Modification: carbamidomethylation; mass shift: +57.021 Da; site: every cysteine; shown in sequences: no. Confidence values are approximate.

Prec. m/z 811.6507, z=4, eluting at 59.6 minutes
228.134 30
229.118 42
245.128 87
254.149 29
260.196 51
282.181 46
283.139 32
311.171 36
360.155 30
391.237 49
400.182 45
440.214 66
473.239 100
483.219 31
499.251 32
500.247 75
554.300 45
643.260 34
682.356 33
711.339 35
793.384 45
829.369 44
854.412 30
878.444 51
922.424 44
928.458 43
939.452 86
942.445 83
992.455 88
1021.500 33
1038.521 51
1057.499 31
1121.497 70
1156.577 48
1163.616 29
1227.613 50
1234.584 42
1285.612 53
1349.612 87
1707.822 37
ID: ASLNNPNVEVVGINDPFIDLEYM(+15.99)QYMLK isolated at M+1
Confidence: 85%
Formula: C145H224N34O46S2
Calculated mass: 3241.5675 Da
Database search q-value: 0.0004
Protein: Glyceraldehyde-3-phosphate dehydrogenase (Cthe_0137, A3DBP9)
Location: 20-47
Protein's organism: Acetivibrio thermocellus
Measured neutral mass: 3242.574 Da (M+1 peak)
Annotation:
228.134 30 internal LN
229.118 42 internal VE
245.128 87 internal PF
254.149 29 b3-H2O
260.196 51 y2
282.181 46 none
283.139 32 none
311.171 36 internal PNV
360.155 30 internal DPF
391.237 49 y3
400.182 45 internal GIND
440.214 66 internal PNVE
473.239 100 internal DPFI
483.219 31 b5-NH3
499.251 32 none
500.247 75 b5
554.300 45 y4
643.260 34 none
682.356 33 y5
711.339 35 b7
793.384 45 b8-NH3
829.369 44 none
854.412 30 none
878.444 51 none
922.424 44 b9-NH3
928.458 43 y7-CH4SO
939.452 86 b9
942.445 83 none
992.455 88 y7
1021.500 33 b10-NH3
1038.521 51 b10
1057.499 31 y8-CH4SO
1121.497 70 y8
1156.577 48 none
1163.616 29 none
1227.613 50 none
1234.584 42 y9
1285.612 53 y10-CH4SO
1349.612 87 y10
1707.822 37 none

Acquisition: Cells separated from substrate by centrifugation, bead-beating lysis, SDS-PAGE with each lane cut into 16 slices, in-gel trypsin digestion, C18 desalting; nanoLC-MS/MS on Q Exactive, 90 min gradient, data-dependent top-10, label-free quantification. Recorded for this sample: organism: SEM1b microbial consortium (Ruminiclostridium thermocellum, Coprothermobacter proteolyticus, Methanothermobacter thermautotrophicus and others); material: cells from culture; medium: spruce cellulose medium; time: 13 h. The protein sample was treated with trypsin for digestion. Run on Q Exactive, fragmented with HCD.